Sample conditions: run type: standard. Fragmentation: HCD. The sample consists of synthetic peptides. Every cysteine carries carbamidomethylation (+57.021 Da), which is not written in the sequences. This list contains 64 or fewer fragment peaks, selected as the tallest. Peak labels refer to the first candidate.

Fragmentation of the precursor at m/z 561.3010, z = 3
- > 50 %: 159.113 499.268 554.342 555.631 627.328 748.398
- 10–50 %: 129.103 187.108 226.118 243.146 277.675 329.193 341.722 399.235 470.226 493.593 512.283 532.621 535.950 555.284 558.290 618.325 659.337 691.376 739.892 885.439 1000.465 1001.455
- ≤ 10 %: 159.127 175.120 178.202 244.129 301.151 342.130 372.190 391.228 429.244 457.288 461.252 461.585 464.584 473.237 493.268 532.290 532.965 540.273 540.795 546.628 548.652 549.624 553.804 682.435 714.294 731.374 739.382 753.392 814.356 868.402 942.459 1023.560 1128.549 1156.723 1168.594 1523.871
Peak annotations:
175.120 → y1 +R
329.193 → y3 +PG
457.288 → y4 +K
554.342 → y5 +P
277.675 → y5++
682.435 → y6 +K
341.722 → y6++
399.235 → y7++ +D
1023.560 → y9 +PE
512.283 → y9++
627.328 → y11++ +ET
691.376 → y12++ +K
461.252 → y12+++
748.398 → y13++ +N
499.268 → y13+++
532.290 → y14+++ +V
187.108 → b2 +SV
301.151 → b3 +N
429.244 → b4 +K
558.290 → b5 +E
659.337 → b6 +T
885.439 → b8 +PE
1000.465 → b9 +D
1128.549 → b10 +K
553.804 → y10-H2O++
618.325 → y11-H2O++
739.892 → y13-NH3++
540.273 → b5-H2O
868.402 → b8-NH3
159.113 → a2
555.631 → parent-NH3+++
243.146 → int NK
244.129 → int DK
342.130 → int PED
372.190 → int NKE
470.226 → int PEDK
473.237 → int NKET
461.585 → y12+++ isotope
532.621 → y14+++ isotope
Suggested sequence: SVNKETPEDKPKPGR
Probability: 0.99
Alternative assignments: n/a
Modified residues: none; Elemental formula: C71H120N22O25; Intensity explained: 82%; Observed mass: 1680.881 Da; Residues the ladder does not order: P7-E8, P13-G14